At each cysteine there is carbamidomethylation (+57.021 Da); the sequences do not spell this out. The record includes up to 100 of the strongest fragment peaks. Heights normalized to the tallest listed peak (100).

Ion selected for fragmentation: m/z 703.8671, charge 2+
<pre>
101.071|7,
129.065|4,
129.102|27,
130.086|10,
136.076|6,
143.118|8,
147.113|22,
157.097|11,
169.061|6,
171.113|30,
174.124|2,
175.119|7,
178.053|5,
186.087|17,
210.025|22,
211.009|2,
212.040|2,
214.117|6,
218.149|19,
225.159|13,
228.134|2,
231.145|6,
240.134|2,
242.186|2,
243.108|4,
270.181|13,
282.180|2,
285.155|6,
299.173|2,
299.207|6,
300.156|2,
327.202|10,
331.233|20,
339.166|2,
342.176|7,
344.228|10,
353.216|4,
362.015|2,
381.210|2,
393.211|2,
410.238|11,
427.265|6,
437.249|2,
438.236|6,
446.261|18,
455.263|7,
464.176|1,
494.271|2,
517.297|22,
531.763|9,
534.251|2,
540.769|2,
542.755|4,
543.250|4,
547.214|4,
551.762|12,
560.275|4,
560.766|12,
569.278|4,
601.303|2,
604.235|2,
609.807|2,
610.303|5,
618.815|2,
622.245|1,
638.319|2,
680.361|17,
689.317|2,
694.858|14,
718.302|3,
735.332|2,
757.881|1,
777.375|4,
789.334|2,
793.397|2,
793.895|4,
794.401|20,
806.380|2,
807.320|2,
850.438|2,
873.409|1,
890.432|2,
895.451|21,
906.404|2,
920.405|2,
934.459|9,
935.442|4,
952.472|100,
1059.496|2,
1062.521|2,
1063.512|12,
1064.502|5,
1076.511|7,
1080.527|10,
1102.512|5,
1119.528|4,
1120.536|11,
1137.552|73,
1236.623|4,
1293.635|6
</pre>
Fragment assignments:
952.472: y9
1137.552: y11
171.113: b2
129.102: y1-H2O
517.297: y5
147.113: y1
895.451: y8
331.233: y3
794.401: y7
218.149: y2
446.261: y4
186.087: int(GQ)
680.361: y6
694.858: prec-H2O^2
270.181: b3
560.766: y11-NH3^2
1063.512: y10-NH3
157.097: int(GV)
1120.536: y11-NH3
1080.527: y10
130.086: y1-NH3
327.202: b4
934.459: y9-H2O
531.763: y10-H2O^2
143.118: a2
101.071: immonium Q
455.263: b5
342.176: int(GVGQ)
1293.635: y13
214.117: int(GVG)
427.265: a5
299.207: a4
136.076: immonium Y
285.155: int(VGQ)
438.236: b5-NH3
610.303: y12-NH3^2
777.375: y7-NH3
569.278: y11^2
1236.623: y12
560.275: y11-H2O^2
243.108: int(GQG)
935.442: y9-NH3
540.769: y10^2
618.815: y12^2
242.186: a3
638.319: y13-H2O^2
609.807: y12-H2O^2
1062.521: y10-H2O
437.249: b5-H2O
890.432: b9
300.156: int(ADL)
494.271: b6-H2O
464.176: int(NYAD)
873.409: b9-NH3
Peptide: LGVGQGTNYADLAK
Estimated confidence: 99%
Chemical formula: C61H99N17O21; Error: -0.4 ppm; Backbone bonds with an ion: 13 of 13; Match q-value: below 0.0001; Observed mass: 1405.720 Da

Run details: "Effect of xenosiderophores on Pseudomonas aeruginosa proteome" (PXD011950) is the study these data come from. The origin of the sample is Pseudomonas aeruginosa PAO1. Conditions of this sample: strain: PAO1; material: cell lysate; medium: iron-starvation medium. Protease for the digest: trypsin. Spectra from Q Exactive.